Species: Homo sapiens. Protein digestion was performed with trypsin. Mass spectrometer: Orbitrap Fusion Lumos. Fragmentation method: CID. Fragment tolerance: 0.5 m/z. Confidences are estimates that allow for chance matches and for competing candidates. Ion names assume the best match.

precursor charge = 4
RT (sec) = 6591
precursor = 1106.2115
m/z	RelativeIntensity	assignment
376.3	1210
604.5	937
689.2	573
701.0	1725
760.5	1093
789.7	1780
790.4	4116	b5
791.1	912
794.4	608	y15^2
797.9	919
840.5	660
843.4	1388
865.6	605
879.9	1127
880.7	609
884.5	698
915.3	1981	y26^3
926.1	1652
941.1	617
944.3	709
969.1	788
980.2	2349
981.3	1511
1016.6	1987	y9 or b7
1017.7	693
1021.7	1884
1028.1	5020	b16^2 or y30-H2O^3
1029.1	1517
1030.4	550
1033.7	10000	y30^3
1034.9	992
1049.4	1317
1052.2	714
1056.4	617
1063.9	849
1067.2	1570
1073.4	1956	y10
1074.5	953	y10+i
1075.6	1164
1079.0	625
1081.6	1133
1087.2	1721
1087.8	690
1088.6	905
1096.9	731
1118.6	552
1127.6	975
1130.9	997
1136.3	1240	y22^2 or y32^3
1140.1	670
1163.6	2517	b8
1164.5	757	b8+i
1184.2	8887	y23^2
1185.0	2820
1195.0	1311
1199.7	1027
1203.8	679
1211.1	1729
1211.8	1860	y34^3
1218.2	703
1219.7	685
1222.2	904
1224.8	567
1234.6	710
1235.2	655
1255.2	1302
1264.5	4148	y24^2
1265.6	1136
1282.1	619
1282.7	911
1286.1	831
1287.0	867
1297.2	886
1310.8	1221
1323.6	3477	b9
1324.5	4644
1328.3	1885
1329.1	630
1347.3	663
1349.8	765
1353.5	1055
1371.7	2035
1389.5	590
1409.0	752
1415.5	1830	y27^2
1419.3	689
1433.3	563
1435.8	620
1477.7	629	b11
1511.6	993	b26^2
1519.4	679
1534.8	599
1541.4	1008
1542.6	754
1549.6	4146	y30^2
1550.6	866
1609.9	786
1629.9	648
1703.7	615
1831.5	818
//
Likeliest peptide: (tmt)-GDC(cam)DLPEFC(cam)PGDSSQC(cam)PPDVSLGDGEPC(cam)AGGQ(deam)AVC(cam)MHGR (0.50) or (tmt)-GDC(cam)DLPEFC(cam)PGDSSQC(cam)PPDVSLGDGEPC(cam)AGGQAVC(cam)MHGR at M+1 (0.30)
Protein: Disintegrin and metalloproteinase domain-containing protein 15 (ADAM15, Q13444)
Species: Homo sapiens